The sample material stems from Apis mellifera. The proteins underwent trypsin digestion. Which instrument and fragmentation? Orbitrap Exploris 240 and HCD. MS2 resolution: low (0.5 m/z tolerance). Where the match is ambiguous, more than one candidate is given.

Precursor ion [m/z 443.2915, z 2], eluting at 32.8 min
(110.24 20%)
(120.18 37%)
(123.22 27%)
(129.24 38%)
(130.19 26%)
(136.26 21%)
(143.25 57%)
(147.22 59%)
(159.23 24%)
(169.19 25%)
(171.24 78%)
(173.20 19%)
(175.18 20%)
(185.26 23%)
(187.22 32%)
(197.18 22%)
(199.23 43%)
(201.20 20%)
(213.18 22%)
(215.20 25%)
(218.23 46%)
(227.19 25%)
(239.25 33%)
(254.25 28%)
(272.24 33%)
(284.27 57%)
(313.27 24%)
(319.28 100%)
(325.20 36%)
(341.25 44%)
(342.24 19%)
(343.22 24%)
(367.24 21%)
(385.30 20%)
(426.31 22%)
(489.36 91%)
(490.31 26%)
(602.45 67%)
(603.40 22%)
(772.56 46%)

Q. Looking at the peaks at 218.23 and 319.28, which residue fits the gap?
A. Gap 101.05: threonine (T), residue mass 101.05.

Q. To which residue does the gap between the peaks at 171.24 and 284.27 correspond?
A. The residue matching the gap of 113.03 is leucine or isoleucine (L/I), residue mass 113.08.

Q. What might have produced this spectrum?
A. LGLLGITAK
Conf.: 0.99
Other contenders: none close

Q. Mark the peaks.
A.
y1 +K: 147.22
y2 +A: 218.23
y3 +T: 319.28
y5 +GI: 489.36
y6 +L: 602.45
y8 +GL: 772.56
b2 +LG: 171.24
b3 +L: 284.27
y1-H2O: 129.24
y2-NH3: 201.20
a2: 143.25
y5 iso1: 490.31
y6 iso1: 603.40

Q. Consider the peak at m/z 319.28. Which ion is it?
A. The peak at m/z 319.28 comes from y3, that is, the last 3 residues (TAK), charge 1+.

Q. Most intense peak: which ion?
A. m/z 319.28 is due to y3, that is, the last 3 residues (TAK), charge 1+.

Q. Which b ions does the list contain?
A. b2 and b3.

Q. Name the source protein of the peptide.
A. Isovaleryl-CoA dehydrogenase, mitochondrial (LOC408288, A0A7M7GTY4), residues 86 to 94.